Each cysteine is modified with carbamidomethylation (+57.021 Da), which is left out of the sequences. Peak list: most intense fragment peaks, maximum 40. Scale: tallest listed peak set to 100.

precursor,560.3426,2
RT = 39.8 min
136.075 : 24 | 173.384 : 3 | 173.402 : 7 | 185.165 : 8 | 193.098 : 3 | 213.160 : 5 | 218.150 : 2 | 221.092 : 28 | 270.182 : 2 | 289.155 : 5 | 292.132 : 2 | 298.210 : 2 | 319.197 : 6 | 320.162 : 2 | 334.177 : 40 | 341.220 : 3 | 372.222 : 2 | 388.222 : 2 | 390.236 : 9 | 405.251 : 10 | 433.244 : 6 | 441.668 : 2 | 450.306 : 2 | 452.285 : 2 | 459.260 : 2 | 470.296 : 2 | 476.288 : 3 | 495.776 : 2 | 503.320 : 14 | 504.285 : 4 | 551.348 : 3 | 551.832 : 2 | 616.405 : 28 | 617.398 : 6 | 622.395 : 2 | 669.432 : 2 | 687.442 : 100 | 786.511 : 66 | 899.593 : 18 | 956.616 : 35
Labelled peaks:
y2 +AK 218.150
y3 +T 319.197
y4 +A 390.236
y5 +L 503.320
y6 +L 616.405
y7 +A 687.442
y8 +V 786.511
y9 +L 899.593
y9++ 450.306
y10 +G 956.616
b2 +YG 221.092
b3 +L 334.177
b4 +V 433.244
b5 +A 504.285
y4-H2O 372.222
y7-H2O 669.432
y10-NH3++ 470.296
a2 193.098
a4 405.251
a5 476.288
p-NH3++ 551.832
internal LV-CO 185.165
internal LV 213.160
internal GLV 270.182
internal GLVA 341.220
Imm-Y 136.075
Proposed peptide: YGLVALLATAK
Chance of being right: 0.99
Modified residues: none
Elemental formula: C53H90N12O14
Mass error: +0.6 ppm
Matched intensity: 91%
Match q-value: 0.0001
Protein: Uncharacterized protein (FEAC_26860, A0A0D8FRK7)
Residues: 37-47

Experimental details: The sample derives from Ferrimicrobium acidiphilum DSM 19497. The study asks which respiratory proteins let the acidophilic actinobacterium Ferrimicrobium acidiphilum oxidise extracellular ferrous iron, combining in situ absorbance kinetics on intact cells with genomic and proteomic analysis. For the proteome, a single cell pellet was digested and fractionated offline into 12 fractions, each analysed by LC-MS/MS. The sample: run type: fraction series; strain: DSM 19497; material: cells; fraction: basic reverse phase fraction 05. The proteins underwent trypsin digestion. Instrument: Orbitrap Fusion (fragmentation by HCD).